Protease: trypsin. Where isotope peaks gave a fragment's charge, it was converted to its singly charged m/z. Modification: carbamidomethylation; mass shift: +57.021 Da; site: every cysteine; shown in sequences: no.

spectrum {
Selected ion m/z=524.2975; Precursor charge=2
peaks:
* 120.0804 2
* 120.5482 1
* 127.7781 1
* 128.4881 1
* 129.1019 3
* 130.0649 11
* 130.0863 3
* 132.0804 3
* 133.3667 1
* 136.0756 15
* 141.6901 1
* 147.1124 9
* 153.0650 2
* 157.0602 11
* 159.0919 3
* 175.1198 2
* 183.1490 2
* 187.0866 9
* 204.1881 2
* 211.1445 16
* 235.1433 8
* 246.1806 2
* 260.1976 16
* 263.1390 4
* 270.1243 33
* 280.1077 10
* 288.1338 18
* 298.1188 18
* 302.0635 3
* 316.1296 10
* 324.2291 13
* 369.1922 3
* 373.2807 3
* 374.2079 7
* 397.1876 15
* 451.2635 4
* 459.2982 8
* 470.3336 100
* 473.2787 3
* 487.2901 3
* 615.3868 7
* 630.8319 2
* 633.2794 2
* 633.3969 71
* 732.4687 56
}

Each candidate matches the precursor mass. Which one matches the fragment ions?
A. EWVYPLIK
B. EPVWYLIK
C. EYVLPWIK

Candidate A.

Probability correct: 99%
Ion assignments:
m/z 129.1019: y1-H2O
m/z 130.0863: y1-NH3
m/z 136.0756: imm(Y)
m/z 147.1124: y1
m/z 159.0919: imm(W)
m/z 183.1490: int PL-CO
m/z 211.1445: int PL
m/z 235.1433: int VY-CO
m/z 260.1976: y2
m/z 263.1390: int VY
m/z 288.1338: a2
m/z 298.1188: b2-H2O
m/z 316.1296: b2
m/z 324.2291: int PLI
m/z 373.2807: y3
m/z 374.2079: int YPL
m/z 397.1876: b3-H2O
m/z 451.2635: y7-NH3 2+
m/z 470.3336: y4
m/z 473.2787: int VYPL
m/z 487.2901: int YPLI
m/z 633.3969: y5
m/z 732.4687: y6